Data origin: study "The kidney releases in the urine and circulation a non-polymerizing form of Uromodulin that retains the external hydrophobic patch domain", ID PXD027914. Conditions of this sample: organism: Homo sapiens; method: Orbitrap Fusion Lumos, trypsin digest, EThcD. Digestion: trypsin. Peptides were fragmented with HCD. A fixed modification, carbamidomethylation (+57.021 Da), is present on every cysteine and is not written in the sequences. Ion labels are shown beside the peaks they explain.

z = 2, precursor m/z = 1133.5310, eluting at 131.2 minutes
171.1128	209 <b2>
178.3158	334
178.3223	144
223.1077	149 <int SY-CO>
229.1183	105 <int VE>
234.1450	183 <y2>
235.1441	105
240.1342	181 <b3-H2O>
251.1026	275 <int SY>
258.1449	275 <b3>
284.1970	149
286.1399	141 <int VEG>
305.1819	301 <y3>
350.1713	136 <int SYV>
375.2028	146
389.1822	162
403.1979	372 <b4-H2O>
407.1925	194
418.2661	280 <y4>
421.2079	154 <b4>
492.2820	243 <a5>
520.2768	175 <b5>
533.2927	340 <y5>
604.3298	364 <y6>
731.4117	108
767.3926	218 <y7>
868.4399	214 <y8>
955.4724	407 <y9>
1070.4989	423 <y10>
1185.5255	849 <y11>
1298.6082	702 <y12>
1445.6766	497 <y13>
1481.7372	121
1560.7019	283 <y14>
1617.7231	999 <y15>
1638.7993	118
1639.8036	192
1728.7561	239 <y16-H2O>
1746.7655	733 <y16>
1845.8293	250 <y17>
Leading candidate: GISYVEGDFLDDSTYADIASK
Est. probability: 90%
Not ruled out: nothing close
Modifications: none; Monoisotopic mass: 2265.0325 Da; Precursor mass error: +6.6 ppm; Explained intensity: 85%; Bond coverage: 18 of 20; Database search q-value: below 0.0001; Precursor neutral mass: 2265.047 Da; Residues the ladder does not order: G1-I2, S20-K21